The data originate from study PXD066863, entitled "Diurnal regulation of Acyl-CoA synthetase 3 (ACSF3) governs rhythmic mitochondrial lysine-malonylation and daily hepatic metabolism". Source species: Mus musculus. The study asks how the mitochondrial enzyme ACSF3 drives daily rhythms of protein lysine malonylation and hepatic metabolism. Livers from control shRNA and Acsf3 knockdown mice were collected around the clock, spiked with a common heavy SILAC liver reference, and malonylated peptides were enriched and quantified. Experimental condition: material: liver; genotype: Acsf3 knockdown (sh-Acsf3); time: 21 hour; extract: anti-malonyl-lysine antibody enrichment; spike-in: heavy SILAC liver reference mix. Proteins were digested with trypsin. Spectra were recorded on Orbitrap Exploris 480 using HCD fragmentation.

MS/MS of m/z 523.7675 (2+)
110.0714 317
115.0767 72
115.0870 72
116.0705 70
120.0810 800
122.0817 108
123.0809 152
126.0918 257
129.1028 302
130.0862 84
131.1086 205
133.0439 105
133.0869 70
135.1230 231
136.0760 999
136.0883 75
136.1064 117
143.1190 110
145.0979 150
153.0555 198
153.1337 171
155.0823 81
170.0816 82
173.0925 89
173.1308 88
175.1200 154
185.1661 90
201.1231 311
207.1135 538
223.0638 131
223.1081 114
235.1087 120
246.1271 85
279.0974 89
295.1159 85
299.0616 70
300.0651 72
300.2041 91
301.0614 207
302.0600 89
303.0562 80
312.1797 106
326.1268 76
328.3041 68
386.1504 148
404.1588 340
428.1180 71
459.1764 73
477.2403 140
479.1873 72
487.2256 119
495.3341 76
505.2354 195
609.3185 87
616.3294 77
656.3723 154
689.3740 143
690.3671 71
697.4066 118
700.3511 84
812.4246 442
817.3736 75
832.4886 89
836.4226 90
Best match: AYDATC[Carbamidomethyl]LVK[Label:13C(6)]
Reliability: 40%
Competing matches: nothing close
Neutral mass: 1045.520 Da
Peak labels:
136.0760 → Imm-Y
207.1135 → a2
812.4246 → y7
135.1230 → y1-H2O
153.1337 → y1
235.1087 → b2
697.4066 → y6
136.1064 → y1-NH3
133.0439 → Imm-C(cam)